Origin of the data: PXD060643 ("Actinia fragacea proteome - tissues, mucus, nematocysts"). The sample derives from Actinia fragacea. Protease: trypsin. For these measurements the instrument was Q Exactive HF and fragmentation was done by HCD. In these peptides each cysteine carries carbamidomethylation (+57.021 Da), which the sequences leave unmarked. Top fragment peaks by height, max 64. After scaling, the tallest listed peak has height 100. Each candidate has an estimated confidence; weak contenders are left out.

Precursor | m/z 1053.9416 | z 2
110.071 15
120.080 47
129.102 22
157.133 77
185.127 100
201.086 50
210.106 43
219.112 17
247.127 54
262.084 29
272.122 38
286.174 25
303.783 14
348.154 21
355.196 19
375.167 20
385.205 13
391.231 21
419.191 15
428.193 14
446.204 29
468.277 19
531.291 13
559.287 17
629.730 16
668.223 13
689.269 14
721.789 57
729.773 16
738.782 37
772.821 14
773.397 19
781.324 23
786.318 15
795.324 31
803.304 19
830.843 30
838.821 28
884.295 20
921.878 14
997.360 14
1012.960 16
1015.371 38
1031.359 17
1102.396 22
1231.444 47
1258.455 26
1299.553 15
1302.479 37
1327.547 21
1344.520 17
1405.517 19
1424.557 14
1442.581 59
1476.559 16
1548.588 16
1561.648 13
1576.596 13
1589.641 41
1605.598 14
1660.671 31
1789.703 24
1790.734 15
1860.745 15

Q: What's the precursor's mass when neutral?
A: By the relation M = (m/z − 1.00728) × 2, M is 2105.869 Da.

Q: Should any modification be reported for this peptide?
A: No.

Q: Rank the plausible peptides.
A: AITCISEGDHNEDFAEALD
Match confidence: 99%

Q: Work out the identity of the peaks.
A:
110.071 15 imm H
120.080 47 imm F
129.102 22 none
157.133 77 a2+
185.127 100 b2+
201.086 50 internal-AE
210.106 43 none
219.112 17 internal-FA
247.127 54 y2+
262.084 29 internal-TC
272.122 38 internal-AEA
286.174 25 b3+
303.783 14 none
348.154 21 internal-FAE
355.196 19 none
375.167 20 internal-ITC
385.205 13 internal-AEAL
391.231 21 none
419.191 15 internal-FAEA
428.193 14 b4-H2O+
446.204 29 b4+
468.277 19 none
531.291 13 a5+
559.287 17 b5+
629.730 16 none
668.223 13 none
689.269 14 none
721.789 57 b13++
729.773 16 none
738.782 37 none
772.821 14 none
773.397 19 none
781.324 23 none
786.318 15 b14-H2O++
795.324 31 b14++
803.304 19 none
830.843 30 b15++
838.821 28 none
884.295 20 none
921.878 14 b17-H2O++
997.360 14 none
1012.960 16 none
1015.371 38 none
1031.359 17 none
1102.396 22 none
1231.444 47 none
1258.455 26 none
1299.553 15 a12+
1302.479 37 none
1327.547 21 b12+
1344.520 17 none
1405.517 19 none
1424.557 14 b13-H2O+
1442.581 59 b13+
1476.559 16 none
1548.588 16 y14+
1561.648 13 a14+
1576.596 13 none
1589.641 41 b14+
1605.598 14 none
1660.671 31 b15+
1789.703 24 b16+
1790.734 15 none
1860.745 15 b17+